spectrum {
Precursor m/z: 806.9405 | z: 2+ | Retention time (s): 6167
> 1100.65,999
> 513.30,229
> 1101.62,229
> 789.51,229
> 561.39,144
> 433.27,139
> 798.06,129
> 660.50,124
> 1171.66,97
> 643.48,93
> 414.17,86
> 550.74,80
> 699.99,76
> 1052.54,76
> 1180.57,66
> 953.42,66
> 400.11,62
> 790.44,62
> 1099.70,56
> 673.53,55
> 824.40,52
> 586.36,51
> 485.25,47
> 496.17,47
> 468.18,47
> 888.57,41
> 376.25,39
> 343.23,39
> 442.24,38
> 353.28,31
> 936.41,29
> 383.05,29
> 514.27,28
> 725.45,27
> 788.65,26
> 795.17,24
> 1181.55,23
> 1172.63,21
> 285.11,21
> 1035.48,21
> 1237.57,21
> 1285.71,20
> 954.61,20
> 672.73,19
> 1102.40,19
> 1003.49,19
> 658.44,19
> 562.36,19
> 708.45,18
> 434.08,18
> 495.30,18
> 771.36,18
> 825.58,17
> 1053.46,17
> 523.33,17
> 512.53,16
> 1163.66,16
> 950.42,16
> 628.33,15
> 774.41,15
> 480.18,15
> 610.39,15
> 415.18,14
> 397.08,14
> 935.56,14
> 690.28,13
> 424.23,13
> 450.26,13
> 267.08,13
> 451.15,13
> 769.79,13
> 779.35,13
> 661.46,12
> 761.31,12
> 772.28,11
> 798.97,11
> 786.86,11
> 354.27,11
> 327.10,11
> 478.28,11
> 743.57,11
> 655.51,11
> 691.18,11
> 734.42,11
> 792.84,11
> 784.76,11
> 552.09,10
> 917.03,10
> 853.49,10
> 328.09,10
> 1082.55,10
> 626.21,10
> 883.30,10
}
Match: VDINAPDVEVQGK(tmt)
Match confidence: 99%
PTMs: a TMT 6/10/11-plex tag on K13 | Chemical formula: C67[13C]4H118N17[15N]O24 | Calculated mass: 1611.8671 Da | Protein: Neuroblast differentiation-associated protein AHNAK (AHNAK, Q09666) | Residues: 3385-3397 | Observed mass: 1611.866 Da
Fragment annotation: 1100.65 is y8 | 513.30 is b5 | 1101.62 is y8+i | 789.51 is y5 | 561.39 is y3 | 433.27 is y2 | 798.06 is prec-H2O^2 | 660.50 is y4 | 1171.66 is y9 | 643.48 is y10^2 or y4-NH3 | 414.17 is a4 | 550.74 is y8^2 | 699.99 is y11^2 | 1052.54 is b10 | 1180.57 is b11 | 953.42 is b9 | 790.44 is y5+i | 824.40 is b8 | 586.36 is y9^2 | 485.25 is a5 | 496.17 is b5-NH3 | 888.57 is y6 | 376.25 is y1 | 442.24 is b4 | 936.41 is b9-NH3 | 514.27 is b5+i | 725.45 is b7 | 1181.55 is b11+i | 1172.63 is y9+i | 1035.48 is b10-NH3 | 1237.57 is b12 | 954.61 is b9+i | 562.36 is y3+i | 434.08 is y2+i | 825.58 is b8+i | 1053.46 is b10+i | 661.46 is y4+i

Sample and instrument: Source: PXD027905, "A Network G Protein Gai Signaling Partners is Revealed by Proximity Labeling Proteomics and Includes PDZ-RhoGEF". This sample is of Homo sapiens origin. Proteolysis was carried out with trypsin. How were the spectra acquired? On Orbitrap Fusion, using CID. Fragment m/z values are accurate only to about 0.5.